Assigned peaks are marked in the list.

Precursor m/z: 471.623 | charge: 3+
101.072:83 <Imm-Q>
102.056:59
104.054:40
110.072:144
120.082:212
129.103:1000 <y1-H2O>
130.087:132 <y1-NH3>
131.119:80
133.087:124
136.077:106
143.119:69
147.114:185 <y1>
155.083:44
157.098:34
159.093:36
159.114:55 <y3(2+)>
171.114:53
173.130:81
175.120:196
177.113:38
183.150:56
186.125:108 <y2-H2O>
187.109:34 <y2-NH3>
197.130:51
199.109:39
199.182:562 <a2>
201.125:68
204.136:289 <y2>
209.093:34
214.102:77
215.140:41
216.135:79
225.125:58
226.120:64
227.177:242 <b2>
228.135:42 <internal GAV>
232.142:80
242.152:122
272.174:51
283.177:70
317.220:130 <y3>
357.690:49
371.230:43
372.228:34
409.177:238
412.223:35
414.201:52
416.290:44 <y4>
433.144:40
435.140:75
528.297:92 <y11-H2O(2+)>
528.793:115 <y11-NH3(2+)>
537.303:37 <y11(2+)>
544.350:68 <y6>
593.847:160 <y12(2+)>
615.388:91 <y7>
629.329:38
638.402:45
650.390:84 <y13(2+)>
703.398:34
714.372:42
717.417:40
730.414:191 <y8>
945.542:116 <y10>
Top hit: ILLQSKN(deam)AGAVIGK
Confidence: 99%
PTMs: deamidation on N7
Protein's organism: Homo sapiens
Order not fixed by the main ion series: S5-K6, G9-A10

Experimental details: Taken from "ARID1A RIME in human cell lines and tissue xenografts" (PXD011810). The biological source of the sample is Homo sapiens. The study identifies chromatin-bound proteins interacting with ARID1A, BRG1 and estrogen receptor alpha in MCF7 breast cancer cells, and with estrogen receptor alpha in ER-positive patient-derived xenografts, using RIME (rapid immunoprecipitation mass spectrometry of endogenous proteins). IgG pull-downs serve as controls, and xenograft samples were quantified by TMT-multiplexed qPLEX-RIME. Recorded for this sample: treatment: BRG1 immunoprecipitation; extract: chromatin-bound proteins (RIME); method: Q Exactive HF, data-dependent MS2, label-free. The proteins underwent trypsin digestion. The experiment used HCD for fragmentation.